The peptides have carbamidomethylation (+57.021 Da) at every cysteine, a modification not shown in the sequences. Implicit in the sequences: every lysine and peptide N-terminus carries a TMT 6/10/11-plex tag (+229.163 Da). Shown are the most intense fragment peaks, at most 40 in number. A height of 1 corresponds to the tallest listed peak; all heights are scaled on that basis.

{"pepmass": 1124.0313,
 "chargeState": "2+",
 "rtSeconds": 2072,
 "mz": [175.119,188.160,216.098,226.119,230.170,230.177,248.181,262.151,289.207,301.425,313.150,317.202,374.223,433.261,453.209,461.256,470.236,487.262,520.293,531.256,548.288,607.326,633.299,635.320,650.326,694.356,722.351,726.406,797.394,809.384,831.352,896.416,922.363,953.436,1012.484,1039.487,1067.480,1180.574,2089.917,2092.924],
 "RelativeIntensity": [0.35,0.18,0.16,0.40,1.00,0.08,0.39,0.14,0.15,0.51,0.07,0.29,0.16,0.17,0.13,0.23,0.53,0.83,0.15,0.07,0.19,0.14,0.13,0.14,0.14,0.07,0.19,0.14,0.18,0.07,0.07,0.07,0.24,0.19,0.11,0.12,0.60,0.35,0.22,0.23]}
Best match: SGSSSSSSGNPASQFYPQSR (prob. 99%)
Chemical formula: C90[13C]4H144N27[15N]O36
Theoretical neutral mass: 2246.0403 Da
Error: +3.5 ppm
Share of listed intensity explained: 77%
Bonds covered: 16 of 19
Protein match: Kinesin-like protein KIF3B (Kif3b, Q61771)
Location: 723-742
Protein's organism: Mus musculus
Fragment ions:
| m/z | ion |
|---|---|
| 175.119 | y(1) |
| 262.151 | y(2) |
| 487.262 | y(4) |
| 650.326 | y(5) |
| 797.394 | y(6) |
| 1012.484 | y(8) |
| 1180.574 | y(10) |
| 317.202 | b(1) |
| 374.223 | b(2) |
| 461.256 | b(3) |
| 548.288 | b(4) |
| 635.320 | b(5) |
| 722.351 | b(6) |
| 809.384 | b(7) |
| 896.416 | b(8) |
| 953.436 | b(9) |
| 1067.480 | b(10) |
| 470.236 | y(4)-NH3 |
| 633.299 | y(5)-NH3 |
| 289.207 | a(1) |
| 433.261 | a(3) |
| 520.293 | a(4) |
| 607.326 | a(5) |
| 694.356 | a(6) |
| 1039.487 | a(10) |
| 216.098 | internal SQ |
| 226.119 | internal PQ |
| 313.150 | internal PQS |
| 531.256 | internal PASQF |
| 230.170 | intact tag |

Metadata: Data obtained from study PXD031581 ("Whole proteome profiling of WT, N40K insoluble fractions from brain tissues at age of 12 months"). The sample was taken from Mus musculus. Digest: trypsin. The mass spectrometer used was Q Exactive HF, with HCD as the fragmentation method.